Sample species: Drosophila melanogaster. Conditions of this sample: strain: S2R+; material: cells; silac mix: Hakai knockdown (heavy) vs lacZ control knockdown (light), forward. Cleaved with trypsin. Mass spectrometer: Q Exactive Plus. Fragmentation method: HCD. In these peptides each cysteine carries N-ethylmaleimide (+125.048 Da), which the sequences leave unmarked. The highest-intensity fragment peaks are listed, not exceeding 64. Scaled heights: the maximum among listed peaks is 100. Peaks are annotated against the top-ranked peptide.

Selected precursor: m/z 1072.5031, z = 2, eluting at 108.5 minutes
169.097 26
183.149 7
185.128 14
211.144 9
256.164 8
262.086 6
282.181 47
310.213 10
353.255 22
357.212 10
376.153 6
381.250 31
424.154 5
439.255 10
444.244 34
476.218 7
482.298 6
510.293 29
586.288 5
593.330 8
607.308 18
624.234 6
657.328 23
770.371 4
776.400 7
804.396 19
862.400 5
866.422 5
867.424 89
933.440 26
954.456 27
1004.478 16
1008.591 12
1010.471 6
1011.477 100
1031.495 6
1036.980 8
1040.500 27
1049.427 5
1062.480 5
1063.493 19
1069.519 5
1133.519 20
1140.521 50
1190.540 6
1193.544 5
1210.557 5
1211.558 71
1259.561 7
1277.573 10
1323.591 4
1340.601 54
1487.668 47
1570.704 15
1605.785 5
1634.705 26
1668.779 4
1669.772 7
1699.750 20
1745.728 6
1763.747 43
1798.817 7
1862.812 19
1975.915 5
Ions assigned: 185.128 = y1 +R[+10.0083], 256.164 = y2 +A, 357.212 = y3 +T, 444.244 = y4 +S, 607.308 = y5 +Y, 770.371 = y6 +Y, 867.424 = y7 +P, 954.456 = y8 +S, 1011.477 = y9 +G, 1140.521 = y10 +E, 1211.558 = y11 +A, 1340.601 = y12 +E, 1487.668 = y13 +F, 1634.705 = y14 +M[+15.9949], 1763.747 = y15 +E, 1862.812 = y16 +V, 1975.915 = y17 +I, 1036.980 = y18^2 +P, 169.097 = b2 +AP, 282.181 = b3 +I, 381.250 = b4 +V, 510.293 = b5 +E, 657.328 = b6 +M[+15.9949], 804.396 = b7 +F, 933.440 = b8 +E, 1004.478 = b9 +A, 1133.519 = b10 +E, 1190.540 = b11 +G, 1277.573 = b12 +S, 1193.544 = y11-H2O, 1570.704 = y14-CH4SO, 1699.750 = y15-CH4SO, 1745.728 = y15-H2O, 1798.817 = y16-CH4SO, 593.330 = b6-CH4SO, 1069.519 = b10-CH4SO, 1259.561 = b12-H2O, 353.255 = a4, 482.298 = a5, 776.400 = a7, 1040.500 = parent-CH4SO^2, 1063.493 = parent-H2O^2, 183.149 = int PI-CO, 211.144 = int PI, 310.213 = int PIV, 376.153 = int VEM[+15.9949], 424.154 = int EM[+15.9949]F, 439.255 = int PIVE, 586.288 = int PIVEM[+15.9949]
Proposed sequence: APIVEM[+15.9949]FEAEGSPYYSTAR[+10.0083]
Estimated confidence: 0.99
PTMs: oxidation on M6 and a heavy SILAC label on R19; Molecular formula: C89[13C]6H140N18[15N]4O32S; Monoisotopic mass: 2142.9807 Da; Error: +5.1 ppm; Explained intensity: 93%; Species: Drosophila melanogaster; Stretches of unproven order: none